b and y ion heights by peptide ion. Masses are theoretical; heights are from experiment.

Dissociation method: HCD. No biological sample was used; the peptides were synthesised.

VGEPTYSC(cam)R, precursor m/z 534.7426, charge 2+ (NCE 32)
157.097;28.00 b(2)
175.119;5.00 y(1)
286.140;16.00 b(3)
335.150;5.00 y(2)
343.650;3.00 y(5)^2
392.176;77.00 y(6)^2
422.182;18.99 y(3)
585.245;23.00 y(4)
686.293;25.00 y(5)
783.345;100.00 y(6)
894.366;2.00 b(8)
912.388;5.00 y(7)
969.409;27.00 y(8)

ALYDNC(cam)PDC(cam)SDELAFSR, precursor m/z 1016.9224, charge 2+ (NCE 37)
175.119;16.00 y(1)
185.128;20.00 b(2)
262.151;16.00 y(2)
348.192;3.00 b(3)
409.219;20.00 y(3)
463.219;7.00 b(4)
480.257;25.00 y(4)
577.262;7.00 b(5)
593.341;21.00 y(5)
648.780;5.00 y(11)^2
722.383;40.99 y(6)
728.795;2.00 y(12)^2
737.292;4.00 b(6)
837.410;10.00 y(7)
924.442;16.00 y(8)
1084.473;40.99 y(9)
1199.500;14.00 y(10)
1296.552;100.00 y(11)
1456.583;9.00 y(12)
1553.588;2.00 b(13)
1570.626;7.00 y(13)
1685.653;4.00 y(14)

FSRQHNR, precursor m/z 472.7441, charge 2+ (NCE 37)
175.119;100.00 y(1)
235.108;7.00 b(2)
289.162;24.00 y(2)
328.667;16.00 b(5)^2
355.694;4.00 y(5)^2
385.688;5.00 b(6)^2
391.209;28.00 b(3)
399.210;6.00 y(6)^2
426.221;23.00 y(3)
519.267;7.00 b(4)
554.279;30.00 y(4)
656.326;18.01 b(5)
770.369;14.00 b(6)

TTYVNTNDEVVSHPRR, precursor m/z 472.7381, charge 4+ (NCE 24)
203.103;29.17 b(2)
284.172;4.17 y(7)^3
326.686;12.50 y(5)^2
366.166;16.66 b(3)
376.220;83.35 y(6)^2
425.754;95.85 y(7)^2
465.234;16.66 b(4)
490.275;54.15 y(8)^2
547.789;100.00 y(9)^2
562.617;8.33 y(14)^3
579.277;12.50 b(5)
596.299;16.66 y(15)^3
604.810;33.33 y(10)^2
655.334;12.50 y(11)^2
680.325;4.17 b(6)
712.355;33.33 y(12)^2
761.890;8.33 y(13)^2